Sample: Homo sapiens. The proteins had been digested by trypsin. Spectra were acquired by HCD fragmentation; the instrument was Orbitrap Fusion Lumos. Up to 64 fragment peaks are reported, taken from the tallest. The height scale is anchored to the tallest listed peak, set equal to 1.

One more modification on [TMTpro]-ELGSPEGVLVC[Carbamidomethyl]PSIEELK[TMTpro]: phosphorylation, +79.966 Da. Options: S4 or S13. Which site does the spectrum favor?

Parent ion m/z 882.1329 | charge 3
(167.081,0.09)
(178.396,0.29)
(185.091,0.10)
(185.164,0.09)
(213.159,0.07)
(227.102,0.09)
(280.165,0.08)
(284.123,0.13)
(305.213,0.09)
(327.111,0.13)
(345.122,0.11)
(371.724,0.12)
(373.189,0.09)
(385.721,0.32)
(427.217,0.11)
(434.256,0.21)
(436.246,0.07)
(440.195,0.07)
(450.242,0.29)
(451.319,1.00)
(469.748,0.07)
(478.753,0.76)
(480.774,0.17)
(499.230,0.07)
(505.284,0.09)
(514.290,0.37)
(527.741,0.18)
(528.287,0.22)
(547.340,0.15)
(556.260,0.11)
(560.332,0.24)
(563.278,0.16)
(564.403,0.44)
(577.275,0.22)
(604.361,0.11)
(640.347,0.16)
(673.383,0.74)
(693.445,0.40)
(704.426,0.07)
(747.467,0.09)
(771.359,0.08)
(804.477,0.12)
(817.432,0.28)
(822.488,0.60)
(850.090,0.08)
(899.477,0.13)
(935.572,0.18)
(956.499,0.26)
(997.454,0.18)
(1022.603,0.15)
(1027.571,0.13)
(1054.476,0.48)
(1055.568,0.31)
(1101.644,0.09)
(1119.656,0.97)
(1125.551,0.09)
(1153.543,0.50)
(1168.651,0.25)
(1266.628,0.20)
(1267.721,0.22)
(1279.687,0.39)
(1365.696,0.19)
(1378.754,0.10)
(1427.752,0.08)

Site assignment: S4 ([TMTpro]-ELGS[Phospho]PEGVLVC[Carbamidomethyl]PSIEELK[TMTpro]). Judged by b(7) at 1054.476, y(7) at 1119.656 and b(8) at 1153.543, the fit is to S4 and not to S13.

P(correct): 99%
Matched peaks: 451.319 = y(1); 564.403 = y(2); 693.445 = y(3); 822.488 = y(4); 935.572 = y(5); 1022.603 = y(6); 1119.656 = y(7); 560.332 = y(7)^2; 1279.687 = y(8); 640.347 = y(8)^2; 1378.754 = y(9); 434.256 = b(1); 547.340 = b(2); 604.361 = b(3); 771.359 = b(4); 997.454 = b(6); 1054.476 = b(7); 1153.543 = b(8); 1266.628 = b(9); 1365.696 = b(10); 804.477 = y(4)-H2O; 1101.644 = y(7)-H2O; 673.383 = b(4)-H3PO4; 899.477 = b(6)-H3PO4; 956.499 = b(7)-H3PO4; 1055.568 = b(8)-H3PO4; 1168.651 = b(9)-H3PO4; 1267.721 = b(10)-H3PO4; 1427.752 = b(11)-H3PO4; 1125.551 = a(8); 167.081 = internal PS-H2O; 185.091 = internal PS; 185.164 = internal VL-CO; 213.159 = internal VL; 227.102 = internal PE; 284.123 = internal PEG; 327.111 = internal C[Carbamidomethyl]PS-H2O; 345.122 = internal C[Carbamidomethyl]PS; 373.189 = internal LVC[Carbamidomethyl]; 427.217 = internal PSIE; 556.260 = internal PSIEE; 305.213 = cleaved tag